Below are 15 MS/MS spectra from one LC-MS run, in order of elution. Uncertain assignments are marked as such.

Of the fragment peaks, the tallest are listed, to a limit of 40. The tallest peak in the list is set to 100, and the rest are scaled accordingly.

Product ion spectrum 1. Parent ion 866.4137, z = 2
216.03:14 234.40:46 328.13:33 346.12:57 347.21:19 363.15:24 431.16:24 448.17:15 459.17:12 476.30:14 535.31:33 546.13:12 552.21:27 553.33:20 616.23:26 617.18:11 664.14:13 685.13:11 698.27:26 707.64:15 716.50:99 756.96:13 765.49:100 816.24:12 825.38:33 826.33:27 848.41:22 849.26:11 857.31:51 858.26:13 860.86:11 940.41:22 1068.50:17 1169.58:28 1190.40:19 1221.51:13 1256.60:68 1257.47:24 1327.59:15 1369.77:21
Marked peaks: 347.21 (y3 +LSK), 535.31 (y5 +ST), 698.27 (y6 +Y), 940.41 (y8 +NQ), 1068.50 (y9 +Q), 1169.58 (y10 +T), 1256.60 (y11 +S), 1369.77 (y12 +I), 216.03 (b2 +QS), 363.15 (b3 +M(ox)), 476.30 (b4 +I), 431.16 (y4-NH3), 346.12 (b3-NH3), 459.17 (b4-NH3), 546.13 (b5-NH3), 448.17 (a4 or y4), 857.31 (precursor-H2O++), 1257.47 (y11 M+1)
Proposed sequence: QSM(ox)ISTQNQYSTLSK
Certainty: 99%
Not ruled out: none
Molecular formula: C71H118N20O28S
Calculated mass: 1730.8145 Da
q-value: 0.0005
Source protein: Serine/threonine-protein kinase N2 (PKN2, Q16513)
Location: 309-323
Observed mass: 1730.813 Da

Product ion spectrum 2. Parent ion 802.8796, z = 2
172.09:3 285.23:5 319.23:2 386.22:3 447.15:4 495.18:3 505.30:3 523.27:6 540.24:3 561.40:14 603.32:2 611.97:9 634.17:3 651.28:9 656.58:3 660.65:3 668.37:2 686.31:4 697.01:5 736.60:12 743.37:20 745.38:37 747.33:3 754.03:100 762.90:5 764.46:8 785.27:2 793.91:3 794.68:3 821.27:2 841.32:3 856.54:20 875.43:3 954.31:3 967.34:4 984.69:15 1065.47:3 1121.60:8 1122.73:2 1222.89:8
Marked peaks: 319.23 (y3 +GSR), 447.15 (y4 +Q), 841.32 (y8), 954.31 (y9 +L), 745.38 (y14++), 172.09 (b2 +NG), 285.23 (b3 +L), 386.22 (b4 +T), 523.27 (b5 +H), 651.28 (b6 +Q), 764.46 (b7 +L), 686.31 (y7-H3PO4), 743.37 (y8-H3PO4), 856.54 (y9-H3PO4), 984.69 (y10-H3PO4), 1065.47 (y10-NH3), 1121.60 (y11-H3PO4), 561.40 (y11-H3PO4++), 611.97 (y12-H3PO4++), 668.37 (y13-H3PO4++), 697.01 (y14-H3PO4++), 505.30 (b5-H2O), 634.17 (b6-NH3), 747.33 (b7-NH3), 495.18 (a5), 754.03 (precursor-H3PO4++), 793.91 (precursor-H2O++), 1122.73 (y11-H3PO4 M+1)
Proposed sequence: NGLTHQLGGLS(ph)QGSR
Certainty: 90%
Not ruled out: none
Molecular formula: C62H106N23O25P
Calculated mass: 1603.7468 Da
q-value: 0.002
Source protein: NF-kappa-B-activating protein (NKAP, Q8N5F7)
Location: 54-68
Observed mass: 1603.745 Da

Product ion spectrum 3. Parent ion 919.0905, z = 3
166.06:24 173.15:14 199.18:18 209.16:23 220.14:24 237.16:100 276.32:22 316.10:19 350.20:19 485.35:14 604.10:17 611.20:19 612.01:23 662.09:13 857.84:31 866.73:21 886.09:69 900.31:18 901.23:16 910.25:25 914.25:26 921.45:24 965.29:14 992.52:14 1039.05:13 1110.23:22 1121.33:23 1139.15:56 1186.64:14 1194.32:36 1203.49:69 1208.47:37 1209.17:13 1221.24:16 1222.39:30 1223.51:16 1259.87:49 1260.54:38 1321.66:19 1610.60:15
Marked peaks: 276.32 (y2 +EK), 900.31 (y7), 857.84 (y14++), 1110.23 (y18++), 1203.49 (y20++ +EG), 1259.87 (y21++ +L), 886.09 (y22+++ +H), 237.16 (b2 +VH), 350.20 (b3 +L), 1194.32 (y20-H2O++), 209.16 (a2)
Proposed sequence: VHLEGFNDEDVISRQDHEQETEK via the M+1 peak
Certainty: 60%
Not ruled out: VHLEGFN(deam)DEDVISRQDHEQETEK - 15%; VHLEGFNDEDVISRQ(deam)DHEQETEK - 10%; VHLEGFNDEDVISRQDHEQ(deam)ETEK - 5%
Source protein: Afadin- and alpha-actinin-binding protein (SSX2IP, Q9Y2D8)
Location: 363-385
Observed mass: 2754.250 Da (M+1 peak)

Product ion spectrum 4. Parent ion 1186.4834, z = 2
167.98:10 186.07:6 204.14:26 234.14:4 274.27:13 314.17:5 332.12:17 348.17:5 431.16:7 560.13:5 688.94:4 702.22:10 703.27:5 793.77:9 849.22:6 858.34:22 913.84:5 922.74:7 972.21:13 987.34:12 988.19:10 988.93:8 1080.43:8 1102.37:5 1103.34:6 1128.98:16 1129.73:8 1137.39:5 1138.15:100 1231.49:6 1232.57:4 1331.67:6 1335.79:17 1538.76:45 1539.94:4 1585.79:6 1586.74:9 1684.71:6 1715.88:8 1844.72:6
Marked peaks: 234.14 (y2 +SK), 348.17 (y3 +N), 702.22 (y6 +PAW), 858.34 (y7 +R), 987.34 (y8 +E), 1102.37 (y9 +D), 1231.49 (y10 +E), 1128.98 (y19++), 332.12 (b3 +DTD), 431.16 (b4 +V), 560.13 (b5 +E), 688.94 (b6 +E), 1585.79 (y14-H3PO4), 793.77 (y14-H3PO4++), 972.21 (y17-H3PO4++), 1080.43 (y19-H3PO4++), 314.17 (b3-H2O), 703.27 (y6 M+1), 1232.57 (y10 M+1)
Proposed sequence: DTDVEEGS(ph)EVEDERPAWNSK
Certainty: 90%
Not ruled out: none
Molecular formula: C94H143N26O44P
Calculated mass: 2370.9489 Da
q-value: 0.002
Source protein: Sodium-dependent neutral amino acid transporter B(0)AT2 (SLC6A15, Q9H2J7)
Location: 48-67
Observed mass: 2370.952 Da

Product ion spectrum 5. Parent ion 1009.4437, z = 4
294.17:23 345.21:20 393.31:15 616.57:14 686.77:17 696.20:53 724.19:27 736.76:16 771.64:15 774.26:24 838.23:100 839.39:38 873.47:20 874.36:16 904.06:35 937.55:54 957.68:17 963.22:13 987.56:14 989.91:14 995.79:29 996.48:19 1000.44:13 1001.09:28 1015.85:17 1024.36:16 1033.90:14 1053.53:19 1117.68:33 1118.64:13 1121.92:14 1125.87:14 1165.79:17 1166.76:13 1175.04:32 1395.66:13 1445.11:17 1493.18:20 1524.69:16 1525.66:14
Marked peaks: 294.17 (y2 +M(ox)K), 393.31 (y3 +V), 724.19 (y6 +SDE), 838.23 (y7 +N), 937.55 (y8 +V), 1395.66 (y12), 1524.69 (y13 +E), 616.57 (b5), 686.77 (b12++), 736.76 (b13++ +V), 1024.36 (b19++), 1117.68 (b21++ +GE), 957.68 (b26+++), 1493.18 (b27++ +D), 995.79 (b27+++), 1125.87 (b22-H3PO4++), 1001.09 (b28-H3PO4+++), 1015.85 (b19-H2O++ or b19-NH3++), 1033.90 (b28+++ or b29-H3PO4+++), 1165.79 (b22-H2O++ or y10), 839.39 (y7 M+1), 1525.66 (y13 M+1)
Proposed sequence: RRTSDPS(ph)AAVNHVSSTTSLGENYEDDDLVNSDEVM(ox)K
Certainty: 20%
Not ruled out: RRTSDPSAAVNHVSS(ph)TTSLGENYEDDDLVNSDEVM(ox)K - 15%; RRTS(ph)DPSAAVNHVSSTTSLGENYEDDDLVNSDEVM(ox)K - 15%; RRTSDPSAAVNHVS(ph)STTSLGENYEDDDLVNSDEVM(ox)K - 15%
Observed mass: 4033.746 Da

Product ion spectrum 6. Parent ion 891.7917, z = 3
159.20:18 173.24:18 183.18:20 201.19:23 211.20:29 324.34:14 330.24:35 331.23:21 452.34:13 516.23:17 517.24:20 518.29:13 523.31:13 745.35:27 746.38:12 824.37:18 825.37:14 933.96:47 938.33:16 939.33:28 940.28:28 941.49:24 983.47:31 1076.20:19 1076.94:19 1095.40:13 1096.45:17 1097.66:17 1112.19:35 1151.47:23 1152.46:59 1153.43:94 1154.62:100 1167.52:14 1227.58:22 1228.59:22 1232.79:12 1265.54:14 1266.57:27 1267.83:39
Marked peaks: 745.35 (y9), 516.23 (y12++ +SAQ), 1227.58 (y14 +PV), 983.47 (y21++), 1076.20 (y22++ +W), 211.20 (b2 +PL), 324.34 (b3 +L), 452.34 (b4 +Q), 523.31 (b5 +A), 201.19 (y2-NH3), 183.18 (a2), 159.20 (immonium W), 746.38 (y9 M+1)
Proposed sequence: PLLQAWVSPSETHPVSAQPGAGTGSAK
Certainty: 90%
Not ruled out: none
Molecular formula: C118H185N33O38
Calculated mass: 2672.3558 Da
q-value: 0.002
Source protein: Rab11 family-interacting protein 1 (RAB11FIP1, Q6WKZ4)
Location: 1147-1173
Observed mass: 2672.353 Da

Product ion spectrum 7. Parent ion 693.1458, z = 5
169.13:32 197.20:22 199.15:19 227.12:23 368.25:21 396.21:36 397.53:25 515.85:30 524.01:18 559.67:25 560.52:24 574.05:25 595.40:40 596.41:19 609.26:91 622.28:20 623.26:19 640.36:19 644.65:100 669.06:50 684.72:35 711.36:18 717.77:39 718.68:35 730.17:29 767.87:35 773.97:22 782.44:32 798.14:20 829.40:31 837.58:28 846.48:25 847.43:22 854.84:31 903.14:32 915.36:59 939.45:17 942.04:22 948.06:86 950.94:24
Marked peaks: 644.65 (y12++), 717.77 (y13++ +F), 846.48 (y15++ +EQ), 903.14 (y16++ +L), 711.36 (y19+++ +QQA), 396.21 (b5), 622.28 (b7 +PE), 730.17 (b14++), 829.40 (b16++ +QA), 950.94 (b18++ +LE), 595.40 (y12-H3PO4++), 368.25 (a5), 669.06 (y18+++ or y13-H3PO4++)
Proposed sequence: AGAPVPEPPKEEQQQALEQFAAAAAHST(ph)PVRR
Certainty: 45%
Not ruled out: AGAPVPEPPKEEQQQALEQFAAAAAHS(ph)TPVRR - 35%
Source protein: Band 4.1-like protein 3 (EPB41L3, Q9Y2J2)
Location: 29-60
Observed mass: 3460.693 Da

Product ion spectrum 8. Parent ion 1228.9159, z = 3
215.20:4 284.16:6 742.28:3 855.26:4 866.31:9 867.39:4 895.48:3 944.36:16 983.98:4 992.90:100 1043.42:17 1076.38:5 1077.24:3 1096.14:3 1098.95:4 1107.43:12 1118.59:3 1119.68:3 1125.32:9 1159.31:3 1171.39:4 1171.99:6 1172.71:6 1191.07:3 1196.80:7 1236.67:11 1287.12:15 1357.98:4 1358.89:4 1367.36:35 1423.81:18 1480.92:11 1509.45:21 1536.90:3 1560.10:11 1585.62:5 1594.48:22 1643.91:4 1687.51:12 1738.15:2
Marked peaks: 866.31 (y7), 1076.38 (y9 +PI), 1536.90 (y13), 895.48 (y15++ +PR), 944.36 (y16++ +P), 992.90 (y17++ +P), 1043.42 (y18++ +T), 1107.43 (y19++ +Q), 1171.99 (y20++ +E), 1287.12 (y22++ +TE), 215.20 (b2 +IT), 1509.45 (b27++), 1125.32 (y30-H3PO4+++), 284.16 (b3-H2O), 742.28 (b8-H3PO4), 855.26 (b9-H3PO4), 867.39 (y7 M+1), 1077.24 (y9 M+1)
Proposed sequence: ITSVST(ph)GNLC(cam)TEEQTPPPRPEAYPIPTQTYTR
Certainty: 30%
Not ruled out: ITS(ph)VSTGNLC(cam)TEEQTPPPRPEAYPIPTQTYTR - 20%; ITSVS(ph)TGNLC(cam)TEEQTPPPRPEAYPIPTQTYTR - 20%; ITSVSTGNLC(cam)T(ph)EEQTPPPRPEAYPIPTQTYTR - 10%
Observed mass: 3683.726 Da

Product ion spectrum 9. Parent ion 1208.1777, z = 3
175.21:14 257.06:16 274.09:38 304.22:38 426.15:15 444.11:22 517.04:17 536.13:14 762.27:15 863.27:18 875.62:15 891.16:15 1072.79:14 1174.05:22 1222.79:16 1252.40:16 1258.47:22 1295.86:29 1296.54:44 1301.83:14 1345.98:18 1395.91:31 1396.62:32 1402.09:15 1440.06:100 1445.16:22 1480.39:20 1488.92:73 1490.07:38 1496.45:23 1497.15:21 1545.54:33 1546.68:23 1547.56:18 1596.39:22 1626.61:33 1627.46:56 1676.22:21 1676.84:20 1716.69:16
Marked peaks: 175.21 (y1 +R), 304.22 (y2 +E), 762.27 (y7), 863.27 (y8 +T), 1716.69 (y15), 274.09 (b2 +LC(cam)), 1252.40 (y24-H3PO4++), 1395.91 (y27-H3PO4++), 1626.61 (y31-H3PO4++), 1676.84 (b16-H2O), 1296.54 (b24-H3PO4++), 1676.22 (b32-H3PO4++)
Proposed sequence: LC(cam)C(cam)TLSSLSSAAETGRDPLDS(ph)EEEATSGAQDER
Certainty: 40%
Not ruled out: LC(cam)C(cam)TLSSLSSAAETGRDPLDSEEEAT(ph)SGAQDER - 15%; LC(cam)C(cam)TLSSLSSAAETGRDPLDSEEEATS(ph)GAQDER - 5%; LC(cam)C(cam)TLSSLSSAAET(ph)GRDPLDSEEEATSGAQDER - 5%
Observed mass: 3621.511 Da

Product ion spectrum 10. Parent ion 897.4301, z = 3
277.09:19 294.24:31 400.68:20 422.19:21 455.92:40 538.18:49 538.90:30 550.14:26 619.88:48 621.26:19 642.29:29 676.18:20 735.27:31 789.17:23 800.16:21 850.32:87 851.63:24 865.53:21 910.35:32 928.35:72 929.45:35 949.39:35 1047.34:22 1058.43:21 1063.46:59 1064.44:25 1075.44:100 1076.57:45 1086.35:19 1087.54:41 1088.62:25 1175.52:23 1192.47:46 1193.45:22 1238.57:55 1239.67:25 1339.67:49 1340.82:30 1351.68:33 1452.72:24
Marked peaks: 294.24 (y2 +FK), 422.19 (y3 +Q), 550.14 (y4 +Q), 621.26 (y5 +A), 735.27 (y6 +N), 850.32 (y7 +D), 949.39 (y8 +V), 1063.46 (y9 +N), 1192.47 (y10 +E), 1339.67 (y11 +F), 1452.72 (y12 +L), 642.29 (b6), 800.16 (b8 +GT), 400.68 (b8++), 928.35 (b9 +Q), 1075.44 (b10 +F), 538.18 (b10++), 1238.57 (b11 +Y), 619.88 (b11++), 1351.68 (b12 +L), 676.18 (b12++), 277.09 (y2-NH3), 1175.52 (y10-NH3), 910.35 (b9-H2O), 1058.43 (b10-NH3), 1047.34 (a10), 929.45 (b9 M+1), 1064.44 (y9 M+1), 1076.57 (b10 M+1), 1193.45 (y10 M+1), 1239.67 (b11 M+1), 1340.82 (y11 M+1)
Proposed sequence: (cam)-LPSTGEGTQFYLFENVDNAQQFK
Certainty: 50%
Not ruled out: none
Observed mass: 2689.268 Da

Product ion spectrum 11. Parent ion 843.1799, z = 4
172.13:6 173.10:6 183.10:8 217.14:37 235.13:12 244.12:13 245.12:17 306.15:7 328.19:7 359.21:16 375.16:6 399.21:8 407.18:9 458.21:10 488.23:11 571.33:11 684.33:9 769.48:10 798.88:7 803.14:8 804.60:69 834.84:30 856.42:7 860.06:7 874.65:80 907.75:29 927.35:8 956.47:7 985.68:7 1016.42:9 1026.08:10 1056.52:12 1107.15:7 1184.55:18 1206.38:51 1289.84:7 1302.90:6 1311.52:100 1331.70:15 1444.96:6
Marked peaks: 359.21 (y3 +PSR), 458.21 (y4 +V), 571.33 (y5 +L), 684.33 (y6 +L), 407.18 (y7++ +Q), 769.48 (y14++), 245.12 (b2 +MI), 488.23 (b5 +TAA), 244.12 (y2-H2O), 328.19 (b3-H2O), 399.21 (b4-H2O), 1184.55 (b21-H2O++), 217.14 (a2), 1016.42 (y18-NH3++ or y18-H2O++)
Proposed sequence: MITAAYVPLPTYHNLFPDSMTATQLLVPSR plus a sodium ion in place of a proton (+21.982 Da), site not determined
Certainty: 40%
Not ruled out: none
Observed mass: 3368.690 Da

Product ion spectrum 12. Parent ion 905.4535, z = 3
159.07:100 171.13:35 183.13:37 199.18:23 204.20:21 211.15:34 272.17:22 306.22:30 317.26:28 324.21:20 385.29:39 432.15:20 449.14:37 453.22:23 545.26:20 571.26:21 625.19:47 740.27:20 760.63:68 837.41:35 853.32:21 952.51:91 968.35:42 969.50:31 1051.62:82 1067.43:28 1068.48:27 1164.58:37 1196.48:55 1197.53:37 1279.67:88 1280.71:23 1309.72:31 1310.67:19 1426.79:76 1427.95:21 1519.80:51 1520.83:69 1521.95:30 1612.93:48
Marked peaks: 625.19 (y5), 740.27 (y6 +D), 853.32 (y7 +L), 968.35 (y8 +D), 1067.43 (y9 +V), 1196.48 (y10 +E), 1309.72 (y11 +L), 1519.80 (y13 +PL), 760.63 (y13++), 1279.67 (y24++), 272.17 (b3 +GVD), 385.29 (b4 +L), 571.26 (b6 +DA), 969.50 (y8 M+1), 1197.53 (y10 M+1), 1310.67 (y11 M+1)
Proposed sequence: GVDLDAPGSINGVPLLEVDLDSFEDK
Certainty: 90%
Not ruled out: none
Molecular formula: C119H188N28O44
Calculated mass: 2713.3334 Da
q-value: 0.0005
Source protein: Pre-mRNA 3'-end-processing factor FIP1 (FIP1L1, Q6UN15)
Location: 138-163
Observed mass: 2713.339 Da

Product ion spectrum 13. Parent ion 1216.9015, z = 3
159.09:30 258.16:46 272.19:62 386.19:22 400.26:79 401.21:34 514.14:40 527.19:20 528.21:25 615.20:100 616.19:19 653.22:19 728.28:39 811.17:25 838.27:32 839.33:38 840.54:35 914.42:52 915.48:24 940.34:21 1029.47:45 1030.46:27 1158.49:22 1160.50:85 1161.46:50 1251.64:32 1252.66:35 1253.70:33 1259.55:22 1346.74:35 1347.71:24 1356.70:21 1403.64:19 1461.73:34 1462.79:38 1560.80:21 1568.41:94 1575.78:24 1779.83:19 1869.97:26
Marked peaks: 272.19 (y2 +PR), 400.26 (y3 +Q), 514.14 (y4 +N), 728.28 (y6 +LT), 914.42 (y7 +W), 1029.47 (y8 +D), 1160.50 (y9 +M), 1259.55 (y10 +V), 1346.74 (y11 +S), 1461.73 (y12 +D), 811.17 (b8), 1560.80 (b14), 940.34 (b9-H2O), 615.20 (y5 or b6), 915.48 (y7 M+1), 1030.46 (y8 M+1), 1161.46 (y9 M+1), 1347.71 (y11 M+1), 1462.79 (y12 M+1)
Proposed sequence: GTPPDM(ox)PVFTEQMIQQEQLDSVMDWLTNQPR via the M+1 peak
Certainty: 80%
Not ruled out: GTPPDMPVFTEQM(ox)IQQEQLDSVMDWLTNQPR via the M+1 peak - 5%
Source protein: Isoform 2 of BOS complex subunit NCLN (NCLN, Q969V3-2)
Location: 433-463
Observed mass: 3647.683 Da (M+1 peak)

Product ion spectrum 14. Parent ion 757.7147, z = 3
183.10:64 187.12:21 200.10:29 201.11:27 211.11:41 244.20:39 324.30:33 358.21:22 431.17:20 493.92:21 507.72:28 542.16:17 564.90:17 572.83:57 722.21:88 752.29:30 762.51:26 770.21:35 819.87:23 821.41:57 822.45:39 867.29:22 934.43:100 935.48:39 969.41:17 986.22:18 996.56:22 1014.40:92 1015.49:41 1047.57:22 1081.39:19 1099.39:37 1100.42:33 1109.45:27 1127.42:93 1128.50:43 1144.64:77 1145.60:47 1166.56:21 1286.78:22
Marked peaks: 244.20 (y2 +PK), 358.21 (y3 +N), 722.21 (y6 +SNY), 821.41 (y7 +V), 934.43 (y8 +L), 1047.57 (y9 +I), 1144.64 (y10 +P), 572.83 (y10++), 969.41 (y17++), 187.12 (b2 +EG), 542.16 (b5 +FD(na)A), 770.21 (b7 +LD), 867.29 (b8 +P), 1014.40 (b9 +F), 507.72 (b9++), 1127.42 (b10 +I), 752.29 (b7-H2O), 1109.45 (b10-H2O), 935.48 (y8 M+1), 1015.49 (b9 M+1), 1128.50 (b10 M+1), 1145.60 (y10 M+1)
Proposed sequence: EGFDALDPFIPILVSNYNPK, carrying a sodium ion in place of a proton (+21.982 Da) at an undetermined site
Certainty: 90%
Not ruled out: none
Source protein: Small ribosomal subunit protein mS29 (DAP3, P51398)
Location: 332-351
Observed mass: 2270.122 Da

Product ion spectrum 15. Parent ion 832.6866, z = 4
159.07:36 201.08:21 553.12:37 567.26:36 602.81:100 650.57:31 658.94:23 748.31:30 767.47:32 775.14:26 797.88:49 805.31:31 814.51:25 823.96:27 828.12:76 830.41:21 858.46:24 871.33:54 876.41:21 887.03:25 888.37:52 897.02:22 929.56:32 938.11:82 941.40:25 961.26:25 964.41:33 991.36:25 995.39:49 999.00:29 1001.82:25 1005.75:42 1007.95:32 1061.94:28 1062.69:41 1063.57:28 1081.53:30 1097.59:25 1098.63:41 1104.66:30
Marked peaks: 941.40 (y16++), 1005.75 (y17++ +E), 1061.94 (y18++ +L), 1097.59 (y19++ +A), 887.03 (y23+++), 767.47 (b7), 995.39 (b9 +LD), 567.26 (b10++ +H), 602.81 (b11++ +A), 658.94 (b12++ +L), 823.96 (b15++ +ESL), 938.11 (b17++ +DN), 805.31 (b22+++), 858.46 (b23+++ +C(cam)), 814.51 (b15-H2O++), 1104.66 (a10)
Proposed sequence: RLTPISVLDHALESLDNLRPGDC(cam)IVC(cam)FSK via the M+2 peak
Certainty: 85%
Not ruled out: none
Molecular formula: C144H237N41O45S2
Calculated mass: 3324.6959 Da
Source protein: ATP-dependent RNA helicase SUPV3L1, mitochondrial (SUPV3L1, Q8IYB8)
Location: 347-375
Observed mass: 3326.717 Da (M+2 peak)

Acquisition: The study covers Homo sapiens and Human coronavirus OC43. Conditions of this sample: strain: HEK293; material: cells. Enzyme: trypsin. The fragmentation method was HCD, and the measurements were made on Orbitrap Fusion Lumos. Low-resolution MS/MS; allow 0.5 m/z on fragment masses.